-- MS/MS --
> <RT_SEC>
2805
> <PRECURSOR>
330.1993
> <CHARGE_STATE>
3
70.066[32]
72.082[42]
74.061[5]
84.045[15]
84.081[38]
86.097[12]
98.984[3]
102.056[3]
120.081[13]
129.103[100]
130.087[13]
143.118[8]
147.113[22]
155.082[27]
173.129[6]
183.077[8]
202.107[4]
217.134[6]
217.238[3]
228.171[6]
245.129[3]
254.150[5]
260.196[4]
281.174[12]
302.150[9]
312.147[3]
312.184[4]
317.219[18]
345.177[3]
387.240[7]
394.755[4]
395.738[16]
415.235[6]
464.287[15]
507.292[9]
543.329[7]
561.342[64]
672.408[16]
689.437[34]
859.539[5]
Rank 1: EAVKPFGLK, 99%
Mods: none
Chemical formula: C47H77N11O12
Calculated monoisotopic mass: 987.5753 Da
Intensity explained: 85%
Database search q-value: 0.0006
Residues whose order the peaks leave open: none
Labelled peaks: 147.11 (y1), 74.06 (y1^2+), 260.20 (y2), 317.22 (y3), 464.29 (y4), 561.34 (y5), 281.17 (y5^2+), 689.44 (y6), 394.76 (y7^2+), 859.54 (y8), 129.10 (y1-H2O), 130.09 (y1-NH3), 672.41 (y6-NH3), 183.08 (b2-H2O), 507.29 (b5-H2O), 254.15 (b5-H2O^2+), 102.06 (a1), 217.13 (internal-PF-CO), 228.17 (internal-VK), 245.13 (internal-PF), 302.15 (internal-PFG), 415.24 (internal-PFGL), 70.07 (Imm-P), 72.08 (Imm-V), 84.05 (Imm-E-H2O), 84.08 (Imm-K-NH3), 86.10 (Imm-L/I), 120.08 (Imm-F)

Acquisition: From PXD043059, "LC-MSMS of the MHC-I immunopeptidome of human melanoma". The sample originates from Homo sapiens. Conditions of this sample: extract: MHC class I immunoprecipitated peptides. The experiment did not involve protease digestion of the sample. Instrument of acquisition: orbitrap.